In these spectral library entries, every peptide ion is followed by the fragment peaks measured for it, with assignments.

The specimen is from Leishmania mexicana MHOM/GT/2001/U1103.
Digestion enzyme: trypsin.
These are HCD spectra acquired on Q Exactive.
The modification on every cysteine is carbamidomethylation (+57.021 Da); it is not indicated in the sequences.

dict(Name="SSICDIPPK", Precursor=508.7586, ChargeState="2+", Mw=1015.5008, peaks={185.056: 2, 195.114: (1, "PP internal"), 201.123: (2, "SI internal"), 211.144: (2, "IP internal"), 213.123: 3, 226.155: (8, "y2-H2O"), 230.059: 1, 244.165: (36, "y2"), 270.144: (7, "b3-H2O"), 274.122: (3, "IC internal"), 276.065: (16, "CD internal"), 323.208: (6, "y3-H2O"), 341.218: (100, "y3"), 361.153: (3, "SIC internal"), 373.116: 3, 389.149: (14, "ICD internal"), 454.302: (10, "y4"), 486.200: (3, "CDIP internal"), 569.328: (3, "y5"), 729.359: (19, "y6"), 842.446: (4, "y7")})
Confidence in the match: 0.99

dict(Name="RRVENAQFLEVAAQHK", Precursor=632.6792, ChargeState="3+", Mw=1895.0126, peaks={201.087: 20, 221.103: 10, 243.132: (9, "LE internal"), 248.161: 15, 249.097: 12, 266.161: (42, "y2-H2O"), 267.109: 9, 284.172: (50, "y2"), 286.174: 5, 297.118: 5, 301.187: 23, 314.170: 13, 319.197: 17, 384.152: 5, 394.218: (5, "y3-H2O"), 395.205: (5, "y3-NH3"), 413.735: 18, 427.733: (28, "b7²⁺"), 432.282: 13, 483.266: (10, "y4"), 487.270: 24, 501.266: (28, "b8²⁺"), 524.294: (5, "b4-NH3"), 542.326: 5, 543.813: 12, 554.303: (11, "y5"), 557.810: (22, "b9²⁺"), 590.314: 10, 608.333: 8, 608.833: 13, 612.383: 8, 613.818: (10, "b10-NH3²⁺"), 614.327: 11, 616.302: 5, 622.330: (100, "b10²⁺"), 627.008: (9, "precursor-NH3³⁺"), 627.343: (11, "precursor-NH3³⁺ 13C"), 638.337: (8, "b5-NH3"), 653.374: (5, "y6"), 671.867: (40, "b11²⁺"), 693.384: 9, 693.883: 10, 698.866: (7, "b12-NH3²⁺"), 707.386: (38, "b12²⁺"), 707.884: (58, "b12²⁺ 13C"), 709.372: (10, "b6-NH3"), 728.904: 11, 729.410: 17, 740.443: 9, 742.901: (33, "b13²⁺"), 743.401: (49, "b13²⁺ 13C"), 751.419: 17, 751.915: 24, 763.358: 4, 782.417: (15, "y7"), 792.937: 28, 793.437: 29, 806.934: (26, "b14²⁺"), 807.430: (43, "b14²⁺ 13C"), 837.432: (28, "b7-NH3"), 854.461: (5, "b7"), 984.499: (11, "b8-NH3"), 1226.630: (9, "b10-NH3"), 1227.627: (9, "b10-NH3 13C")})
Confidence in the match: 0.99

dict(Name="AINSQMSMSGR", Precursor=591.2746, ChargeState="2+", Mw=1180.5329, peaks={184.072: (3, "NS-H2O internal"), 185.128: (30, "b2"), 191.084: (2, "MS-CO internal"), 198.087: (2, "SQ-H2O internal"), 202.082: (15, "NS internal"), 209.643: 2, 215.114: (2, "y2-NH3"), 216.098: (10, "SQ internal"), 219.079: (4, "MS internal"), 228.134: (3, "IN internal"), 232.140: (5, "y2"), 284.137: 3, 295.104: 3, 299.171: (8, "b3"), 302.146: (12, "y3-NH3"), 303.203: 4, 312.130: (10, "NSQ-H2O internal"), 313.114: 4, 315.164: (4, "INS internal"), 319.172: (27, "y3"), 330.141: (13, "NSQ internal"), 345.193: 2, 347.138: (2, "SQM internal"), 386.204: (5, "b4"), 418.228: 4, 433.184: (4, "y4-NH3"), 450.212: (21, "y4"), 519.235: (2, "y5-H2O"), 520.221: (9, "y5-NH3"), 530.209: 3, 537.244: (72, "y5"), 548.215: 3, 650.265: 4, 651.262: (4, "y6-NH3"), 668.285: (88, "y6"), 770.373: 3, 778.340: (4, "y7-H2O"), 779.319: (22, "y7-NH3"), 796.345: (40, "y7"), 865.355: 4, 883.375: (66, "y8"), 893.361: 11, 963.382: 4, 979.408: (10, "y9-H2O"), 980.392: (35, "y9-NH3"), 997.212: 5, 997.417: (100, "y9")})
Confidence in the match: 0.99

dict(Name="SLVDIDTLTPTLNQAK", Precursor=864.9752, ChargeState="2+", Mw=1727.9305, peaks={181.098: (8, "TP-H2O internal"), 187.144: (7, "TL-CO internal"), 197.129: (6, "TL-H2O internal"), 199.108: (11, "TP internal"), 199.181: 12, 201.123: (100, "b2"), 215.103: (12, "VD internal"), 215.138: (14, "TL internal"), 217.082: (8, "DT internal"), 218.150: (9, "y2"), 227.175: 11, 229.118: (19, "DI internal"), 243.109: (12, "NQ internal"), 243.134: 7, 249.159: 10, 253.093: 9, 276.065: 9, 277.155: 14, 280.111: 9, 282.181: (6, "b3-H2O"), 284.161: 8, 294.181: 7, 298.140: 18, 300.192: (17, "b3"), 312.155: (15, "IDT-H2O internal"), 316.149: 8, 328.189: (11, "LVD internal"), 329.182: (15, "y3-NH3"), 330.164: (7, "IDT internal"), 332.124: 6, 344.144: (6, "DID internal"), 346.209: (10, "y3"), 389.150: 11, 395.230: 8, 397.206: (10, "b4-H2O"), 411.223: 6, 415.219: (33, "b4"), 426.239: 12, 427.179: 8, 431.216: (7, "DTLT internal"), 443.214: (15, "VDID internal"), 445.193: (7, "DIDT internal"), 460.251: (30, "y4"), 480.245: 13, 540.268: 6, 554.291: (12, "PTLNQ internal"), 573.335: (16, "y5"), 625.326: (8, "b6-H2O"), 674.393: 7, 754.412: (14, "y7-NH3"), 771.436: (83, "y7"), 855.460: (6, "y8-NH3"), 872.484: (39, "y8"), 874.463: 21, 875.472: 22, 985.570: (11, "y9"), 994.438: 7, 995.452: 8, 1086.620: (11, "y10"), 1093.521: 7, 1094.506: 8, 1184.629: 6, 1195.554: 6, 1201.647: (17, "y11")})
Confidence in the match: 0.99

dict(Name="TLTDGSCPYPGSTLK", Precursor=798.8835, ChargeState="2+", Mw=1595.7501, peaks={187.144: (77, "a2"), 187.162: 2, 189.087: (2, "ST internal"), 199.070: (1, "TD-H2O internal"), 215.139: (25, "b2"), 217.082: (8, "TD internal"), 224.103: (2, "PGS-H2O internal"), 228.097: 1, 233.128: (6, "PY-CO internal"), 242.113: (6, "PGS internal"), 248.070: (2, "SC internal"), 256.091: (2, "TDG-H2O internal"), 260.087: (2, "DGS internal"), 260.196: (4, "y2"), 261.123: (5, "PY internal"), 274.103: (8, "TDG internal"), 287.079: 2, 307.139: 2, 315.128: 1, 315.165: 1, 316.186: (2, "b3"), 325.113: 3, 325.150: 10, 341.179: 1, 343.124: 7, 343.161: (6, "PGST internal"), 360.151: 2, 361.136: (2, "TDGS internal"), 361.244: (7, "y3"), 378.164: 2, 394.135: 1, 420.225: 2, 421.154: (6, "CPY internal"), 426.158: 1, 428.248: 7, 438.237: 7, 448.275: (6, "y4"), 456.247: (8, "PGSTL internal"), 470.218: 1, 474.253: 2, 488.234: (1, "b5"), 500.242: 1, 503.152: 1, 505.296: (5, "y5"), 539.253: 4, 539.695: 1, 557.260: (1, "b6-H2O"), 574.284: 1, 584.341: (12, "y6-H2O"), 585.261: 1, 602.252: 3, 602.350: (100, "y6"), 618.224: 1, 765.415: (11, "y7"), 862.299: 1, 862.466: (46, "y8"), 1004.501: 1, 1005.457: 2, 1022.500: (9, "y9"), 1109.523: (5, "y10"), 1166.548: (9, "y11"), 1281.572: (6, "y12"), 1291.630: 1, 1382.638: 8})
Confidence in the match: 0.99